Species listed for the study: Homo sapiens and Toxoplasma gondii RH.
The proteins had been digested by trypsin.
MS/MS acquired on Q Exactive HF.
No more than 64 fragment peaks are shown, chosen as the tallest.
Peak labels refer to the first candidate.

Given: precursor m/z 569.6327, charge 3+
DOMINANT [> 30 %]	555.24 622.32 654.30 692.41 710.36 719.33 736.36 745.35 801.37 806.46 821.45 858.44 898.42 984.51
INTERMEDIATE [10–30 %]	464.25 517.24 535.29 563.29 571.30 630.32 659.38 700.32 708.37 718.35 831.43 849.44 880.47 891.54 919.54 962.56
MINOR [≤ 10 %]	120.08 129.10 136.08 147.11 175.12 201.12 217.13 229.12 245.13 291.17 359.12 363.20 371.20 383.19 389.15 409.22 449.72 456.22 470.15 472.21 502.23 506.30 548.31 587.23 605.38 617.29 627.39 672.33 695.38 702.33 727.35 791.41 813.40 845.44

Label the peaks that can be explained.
[(736.36, "y7+"), (745.35, "b6+"), (858.44, "b7+"), (622.32, "y6+"), (719.33, "y7-NH3+"), (464.25, "y4+"), (831.43, "y8-H2O+"), (718.35, "y7-H2O+"), (849.44, "y8+"), (535.29, "y5+"), (517.24, "b4+"), (175.12, "y1+"), (502.23, "int(C(cam)DLI)"), (389.15, "int(C(cam)DL)"), (245.13, "y2-NH3+"), (363.20, "y3+")]

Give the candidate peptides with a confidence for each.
{"KC(cam)DLIDLLNSATTSR": "near certain"}